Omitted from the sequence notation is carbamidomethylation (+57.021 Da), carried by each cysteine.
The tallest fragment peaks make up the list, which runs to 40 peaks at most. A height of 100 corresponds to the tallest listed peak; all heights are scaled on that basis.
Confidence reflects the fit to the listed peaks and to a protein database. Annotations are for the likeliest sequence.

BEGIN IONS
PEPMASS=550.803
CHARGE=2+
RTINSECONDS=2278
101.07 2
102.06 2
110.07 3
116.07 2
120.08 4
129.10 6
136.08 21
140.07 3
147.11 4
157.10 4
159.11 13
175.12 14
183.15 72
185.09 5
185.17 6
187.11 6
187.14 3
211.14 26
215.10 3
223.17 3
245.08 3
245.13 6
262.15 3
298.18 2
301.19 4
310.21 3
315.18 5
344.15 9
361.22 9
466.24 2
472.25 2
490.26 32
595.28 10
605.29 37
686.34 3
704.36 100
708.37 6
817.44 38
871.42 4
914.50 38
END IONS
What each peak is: imm. E at 102.06, internal-SP-CO at 157.10, a2 at 159.11, y1 at 175.12, internal-PI-CO at 183.15, internal-SP at 185.09, b2 at 187.11, internal-PI at 211.14, internal-VD at 215.10, internal-DE at 245.08, y2-NH3 at 245.13, y2 at 262.15, internal-SPI at 298.18, internal-PIV at 310.21, internal-VDE at 344.15, y3 at 361.22, y4-H2O at 472.25, y4 at 490.26, y5 at 605.29, y6-H2O at 686.34, y6 at 704.36, y7 at 817.44, y8 at 914.50
Best candidate: VSPIVDEVSR
Probability: 0.99
Competing matches: nothing close
PTMs: none; Formula: C47H81N13O17; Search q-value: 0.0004; Observed mass: 1099.591 Da; Order not shown by the fragments: V1-S2

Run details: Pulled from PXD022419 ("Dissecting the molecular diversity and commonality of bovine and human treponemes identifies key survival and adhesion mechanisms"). The sample: organism: Treponema sp. T19; material: cell pellet. The digestion used trypsin. Note that the instrument was Q Exactive.